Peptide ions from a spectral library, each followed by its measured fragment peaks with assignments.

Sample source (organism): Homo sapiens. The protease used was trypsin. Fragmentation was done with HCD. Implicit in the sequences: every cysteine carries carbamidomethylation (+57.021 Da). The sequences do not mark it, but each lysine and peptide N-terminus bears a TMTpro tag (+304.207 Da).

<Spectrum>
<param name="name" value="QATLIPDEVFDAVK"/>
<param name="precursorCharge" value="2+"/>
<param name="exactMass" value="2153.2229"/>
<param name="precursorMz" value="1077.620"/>
<mz>831.524 451.319 1324.711 718.442 227.840 936.067 1056.123 1034.523 605.356 433.271 305.213 138.055 1438.829 1323.705 504.309 552.365 230.170 621.424 667.393 717.408 1437.812 1994.089 388.286 1999.110 323.224 689.413 673.421 120.080 736.451 550.386 766.460 204.086 700.430 233.180 961.560 213.087 1534.811 1069.114 168.065 299.134 690.446 342.130 175.119 136.075 883.519 227.848 694.381 803.528 1276.687 418.298 1026.611 727.927 1998.109 405.277 232.176 1015.534 217.133 412.217 1389.771 1603.865 1704.918 1275.687 1950.100 879.543 610.314 1488.841 1993.108 1232.697 1454.852 461.202 722.380 1170.590 169.133 1605.845 646.425 281.124 1129.623 587.347 982.586 167.081 274.091 197.128 1954.115 703.292 268.165 887.460 155.081 1419.784 992.605 1164.573 183.113 645.425 494.296 561.328 144.065 1069.600 1927.084 573.301 1112.634 1436.791</mz>
<rel_int>100 88 82 75 74 66 61 51 50 48 44 42 42 41 38 36 35 33 31 28 25 23 22 22 21 21 19 18 18 18 18 16 16 16 16 14 14 14 13 13 13 13 13 12 12 12 11 11 11 11 11 11 11 11 10 10 10 9 9 9 9 9 9 9 8 8 8 8 8 8 8 7 7 7 7 7 7 7 7 7 7 7 7 7 7 6 6 6 6 6 6 6 6 6 6 6 6 6 6 6</rel_int>
<label>"b5" "y1" "" "b4" "" "" "" "" "b3" "b1" "tag ion" "" "" "y9" "b2" "" "" "y3" "" "" "" "" "" "" "" "" "" "imm F" "y4" "y2" "" "" "b4-18" "" "" "" "" "" "" "" "a4" "int PDE" "" "" "y5" "" "" "a5" "" "" "" "" "" "a1" "" "" "" "" "" "" "y13-17" "" "" "" "" "" "" "" "" "" "" "" "" "" "" "" "" "b3-18" "y6" "" "" "" "" "int PDEVFD" "" "" "" "" "" "" "" "" "" "" "" "" "" "" "" "y10"</label>
</Spectrum>
Estimated confidence: 0.99

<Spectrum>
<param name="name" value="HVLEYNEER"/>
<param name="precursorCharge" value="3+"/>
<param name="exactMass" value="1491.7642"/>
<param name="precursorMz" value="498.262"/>
<mz>442.272 839.350 710.307 207.642 952.434 175.119 221.640 414.277 541.340 587.233 136.075 304.161 305.213 519.344 547.245 406.261 271.174 158.092 700.317 821.339 530.219 215.139 185.164 1051.502 477.255 427.203 513.346 327.716 120.080 257.176 811.348 828.374 392.237 666.379 243.133 244.092 227.838 441.268 265.118 433.203 693.280 247.107 654.423 269.124 602.382 655.313 471.581 417.219 278.113 505.294 783.466 389.144 911.411 323.224 298.096 407.155 822.329 287.134 730.440 290.145 310.208 227.846 388.287 794.438 167.092 388.251 313.719 492.915 275.102 398.166 558.213 294.120 406.178 230.169 213.159 916.411 491.350 513.191 333.694 570.206 935.407 451.318 501.332 378.267 286.150 842.407 434.256 410.177 413.122 419.257 415.192 226.118 221.138 209.139 293.112 405.259 473.767 373.134 248.193 253.092</mz>
<rel_int>100 43 32 32 32 32 28 25 23 16 16 16 15 15 14 13 11 8 8 7 6 5 5 5 5 5 5 5 5 5 5 5 5 4 4 4 4 4 4 3 3 3 3 3 3 3 3 3 3 3 3 3 3 3 3 3 3 3 3 2 2 2 2 2 2 2 2 2 2 2 2 2 2 2 2 2 2 2 2 2 2 2 2 2 2 2 2 2 2 1 1 1 1 1 1 1 1 1 1 1</rel_int>
<label>"b1" "y6" "y5" "" "y7" "y1" "b1^2" "a1" "b2" "" "imm Y" "y2" "tag ion" "" "y4" "" "b2^2" "y1-17" "" "y6-18" "y4-17" "int LE-28" "int VL-28" "y8" "" "" "a2" "b3^2" "" "" "" "" "b4^2" "" "int LE" "int NE" "" "" "y4-18^2" "y3" "y5-17" "" "b3" "" "" "" "" "" "int YN" "" "b4" "int EYN-18" "" "" "" "int EYN" "y6-17" "y2-17" "" "" "" "" "" "" "" "" "" "" "int EY-18" "" "" "" "" "" "int VL" "" "" "" "" "" "y7-17" "" "" "" "y2-18" "" "" "" "" "" "y3-18" "" "" "" "int EY" "" "b5^2" "int NEE" "" ""</label>
</Spectrum>
Estimated confidence: 0.99

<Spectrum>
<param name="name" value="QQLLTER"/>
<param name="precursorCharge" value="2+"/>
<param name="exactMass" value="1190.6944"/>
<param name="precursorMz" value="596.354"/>
<mz>1036.580 1031.562 1030.562 175.119 1035.575 1034.572 1029.564 561.330 433.271 674.414 787.498 158.092 962.535 759.433 1019.555 305.213 1013.536 227.845 388.182 405.208 631.375 230.170 518.290 197.128 547.314 888.546 231.097 1018.549 157.169 304.161 1063.569 587.349 1065.576 1060.557 287.134 242.149 1058.559 533.335 269.124 1017.584 959.528 451.318 574.340 646.419 272.136 323.224 227.837 214.154 992.553 370.171 405.277 257.124 444.777 203.102 587.838 887.491 217.140 255.110 1016.554 157.108 450.298 322.240 156.165 353.182 204.110 155.162 355.233 742.407 332.168 240.097 338.207 1057.557 370.207 281.169 239.113 120.081 501.263 146.092 986.533 999.577 406.261 136.076 226.118 157.162 224.139 271.140 662.378 775.460 186.086 944.513 172.071 1012.541 273.133 439.254 212.103 388.287 233.179 352.197 185.091 299.134</mz>
<rel_int>100 94 79 72 69 46 31 31 24 22 14 14 12 11 11 10 10 9 9 9 8 8 8 8 7 7 7 7 7 7 6 6 6 6 6 6 6 6 5 5 5 5 5 5 5 5 4 4 4 4 4 4 4 4 4 4 4 4 4 3 3 3 3 3 3 3 3 3 3 3 3 3 3 3 3 3 3 3 3 3 3 3 3 3 3 3 3 2 2 2 2 2 2 2 2 2 2 2 2 2</rel_int>
<label>"" "" "" "y1" "" "" "" "b2" "b1" "b3" "b4" "y1-17" "" "y6" "" "tag ion" "" "" "y3-17" "y3" "y5" "" "y4" "" "" "b5" "" "" "" "y2" "" "prec-18^2" "" "" "y2-17" "" "" "a2" "" "b6" "" "" "" "a3" "" "" "" "" "" "" "a1" "" "" "" "prec-17^2" "" "" "" "" "y1-18" "" "" "" "" "" "" "int QLL" "y6-17" "" "" "" "" "" "" "" "" "y4-17" "" "" "b6-18" "" "" "" "" "" "" "" "" "" "" "" "" "" "" "" "" "" "" "" ""</label>
</Spectrum>
Estimated confidence: 0.99

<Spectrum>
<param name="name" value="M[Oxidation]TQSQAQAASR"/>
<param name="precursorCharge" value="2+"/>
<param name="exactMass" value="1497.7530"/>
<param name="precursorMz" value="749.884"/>
<mz>717.882 1279.639 1274.620 946.466 1273.622 1278.632 1277.632 1047.513 1055.482 1272.624 227.846 175.119 1343.641 227.838 1205.597 1338.620 276.215 1337.621 1342.630 1030.484 818.406 731.377 200.103 742.369 230.170 404.225 617.356 676.383 138.055 695.870 675.356 740.876 452.247 333.188 316.161 704.371 216.098 158.092 245.124 1340.615 1229.600 230.113 183.076 515.257 262.150 216.112 1268.733 872.419 366.688 652.141 882.464 516.826 730.355 903.484 1189.036 1256.600 331.708 684.614 915.072 813.733 1100.611 175.079 973.464 815.133 306.217 158.292 206.323 240.404</mz>
<rel_int>100 18 16 13 12 12 9 6 5 5 5 5 5 4 4 4 4 4 3 3 3 3 3 2 2 2 2 2 2 2 2 2 2 2 2 2 2 2 2 1 1 1 1 1 1 1 1 1 1 1 1 1 1 1 1 1 1 1 1 1 1 1 1 1 1 1 1 1</rel_int>
<label>"prec-64^2" "" "" "y9" "" "" "" "y10" "" "" "" "y1" "" "" "" "" "" "" "" "y10-17" "y8" "y7" "" "" "" "y4" "b3-64" "" "" "" "" "prec-18^2" "b1" "y3" "y3-17" "" "" "y1-17" "y2-17" "" "" "" "" "y5-17" "y2" "" "" "" "" "" "" "" "" "b6-64" "" "" "" "" "" "" "" "" "" "" "" "" "" ""</label>
</Spectrum>
Estimated confidence: 0.99

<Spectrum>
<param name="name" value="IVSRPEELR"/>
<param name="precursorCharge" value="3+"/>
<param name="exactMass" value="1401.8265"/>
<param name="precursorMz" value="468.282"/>
<mz>288.202 175.119 643.339 621.851 621.351 624.859 968.512 558.321 624.358 623.856 418.297 623.355 869.444 544.323 356.144 158.092 925.507 620.852 417.244 227.102 517.365 493.799 380.753 826.438 271.176 546.286 151.095 600.865 144.078 626.311 227.113 322.173 954.500 390.302 199.107 145.075 961.514 305.213 613.338 161.140 120.068 612.838 227.839 150.092 943.519 156.113 958.508 1081.597 236.184 844.448 202.118 147.088 229.167 621.421 462.277 933.522 614.862 637.351 343.208 636.350 782.414 419.247 366.756 493.273 158.130 448.599 172.073 230.164 604.398 930.512 479.803 698.344 635.849 148.085 1039.585 157.108 985.538 258.159 326.182 743.471 670.349 615.848 228.170 811.428 612.339 391.710 257.162 639.357 235.181 143.081 233.181 635.347 264.179 825.456 615.350 587.337 932.517 625.327 851.433 382.208</mz>
<rel_int>100 80 79 73 52 52 51 51 43 41 38 35 31 29 25 21 20 20 19 19 17 16 14 14 14 13 12 12 12 12 12 12 11 10 10 10 10 10 8 8 8 8 8 7 7 7 7 7 6 6 6 6 6 6 6 6 6 6 5 5 5 5 5 5 5 5 5 5 5 5 5 5 5 5 4 4 4 4 4 4 4 4 4 4 4 4 4 4 4 4 4 4 4 4 4 4 4 4 4 4</rel_int>
<label>"y2" "y1" "y5" "" "" "" "y8-17" "b7^2" "" "" "b1" "" "y7-17" "" "int PEE" "y1-17" "" "" "y3" "int PE" "b2" "b6^2" "b4^2" "" "y2-17" "y4" "" "" "" "y5-17" "" "y5^2" "" "a1" "int PE-28" "" "" "tag ion" "" "" "" "" "" "" "" "" "" "" "" "" "" "" "" "" "prec-18^3" "" "b8^2" "" "int VSR" "" "y6-17" "" "" "y8^2" "" "" "" "" "b3" "" "" "" "" "" "" "y1-18" "y8" "" "" "b4-17" "" "" "" "" "" "y6-17^2" "" "" "" "" "" "" "" "" "" "" "" "y5-18" "" ""</label>
</Spectrum>
Estimated confidence: 0.99